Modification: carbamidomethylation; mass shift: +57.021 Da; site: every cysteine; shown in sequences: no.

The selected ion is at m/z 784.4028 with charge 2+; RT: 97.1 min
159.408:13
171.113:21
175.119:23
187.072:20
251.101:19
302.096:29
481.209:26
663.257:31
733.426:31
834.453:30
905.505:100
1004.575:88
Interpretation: ADDYVVATGVTTTVR
Probability: 99%
Other contenders: n/a
PTMs: none
Calculated monoisotopic mass: 1566.7890 Da
Share of listed intensity explained: 73%
Bond coverage: 6 of 14
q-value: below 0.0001
Source protein: GDP-mannose 4,6-dehydratase (gmd, Q51366)
Organism: Pseudomonas aeruginosa
Observed mass: 1566.791 Da
Order taken from the database: A1-D2, Y4-V5, A7-T8, G9-V14
What each peak is: [(171.113, "internal VA"), (175.119, "y_1"), (187.072, "b_2"), (302.096, "b_3"), (733.426, "y_7"), (905.505, "y_9"), (1004.575, "y_10")]

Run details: Origin (species): Pseudomonas aeruginosa PAO1. Recorded for this sample: material: cells; medium: M9 minimal medium; time: 16 h (mid-log phase). Digestion was done with trypsin. Instrument: Q Exactive.